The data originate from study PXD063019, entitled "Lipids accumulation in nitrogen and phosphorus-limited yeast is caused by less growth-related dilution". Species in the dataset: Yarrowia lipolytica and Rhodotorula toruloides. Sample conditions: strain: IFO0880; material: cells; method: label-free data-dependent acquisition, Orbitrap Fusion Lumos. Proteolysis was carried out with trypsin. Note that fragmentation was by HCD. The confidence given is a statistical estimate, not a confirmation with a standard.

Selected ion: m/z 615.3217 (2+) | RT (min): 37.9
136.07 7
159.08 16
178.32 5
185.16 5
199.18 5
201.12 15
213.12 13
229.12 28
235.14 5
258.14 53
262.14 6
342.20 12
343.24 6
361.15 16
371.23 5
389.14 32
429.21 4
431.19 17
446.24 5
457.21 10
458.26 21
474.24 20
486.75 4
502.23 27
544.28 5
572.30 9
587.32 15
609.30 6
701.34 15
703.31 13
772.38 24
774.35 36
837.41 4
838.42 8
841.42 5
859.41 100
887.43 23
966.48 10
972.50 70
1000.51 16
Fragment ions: 159.08 = b2, 201.12 = internal IS, 258.14 = b3, 262.14 = y2, 343.24 = a4, 371.23 = b4, 458.26 = b5, 486.75 = y9^2+, 572.30 = y5, 701.34 = y6, 772.38 = b8, 859.41 = y8, 972.50 = y9
Matches:
#1 TGVISAENPVDK: 0.99
PTMs: none
Elemental formula: C52H88N14O20
Calculated mass: 1228.6299 Da
Explained intensity: 49%
Bonds covered: 8 of 11
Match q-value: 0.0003
Precursor neutral mass: 1228.629 Da
Probable co-eluting peptide: VEIIANDQGNR, 2+, precursor 614.82. Ions: 229.12 = b2, 342.20 = b3, 474.24 = y4, 703.31 = y6, 774.35 = y7, 887.43 = y8, 1000.51 = y9